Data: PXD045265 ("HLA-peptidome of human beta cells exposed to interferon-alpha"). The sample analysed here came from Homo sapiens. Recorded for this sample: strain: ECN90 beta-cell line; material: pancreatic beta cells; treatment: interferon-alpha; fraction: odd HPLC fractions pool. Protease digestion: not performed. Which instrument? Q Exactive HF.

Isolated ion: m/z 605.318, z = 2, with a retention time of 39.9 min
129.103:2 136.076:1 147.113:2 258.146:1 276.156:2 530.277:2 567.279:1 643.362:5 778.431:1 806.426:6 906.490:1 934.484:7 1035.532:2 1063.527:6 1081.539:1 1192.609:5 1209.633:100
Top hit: RLMEIYQEK
Estimated confidence: confident, 99%
Not ruled out: none close
Mods: none | Molecular formula: C53H88N14O16S | Share of listed intensity explained: 96% | Cleavages seen: 5 of 8 | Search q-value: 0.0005 | Taxon: Homo sapiens | Measured neutral mass: 1208.621 Da
Ions assigned:
y1 147.113
y2 276.156
y4 567.279
b4 530.277
b5 643.362
b6 806.426
b7 934.484
b8 1063.527
y1-H2O 129.103
y2-H2O 258.146
a6 778.431
a7 906.490
a8 1035.532
parent 1209.633
imm Y 136.076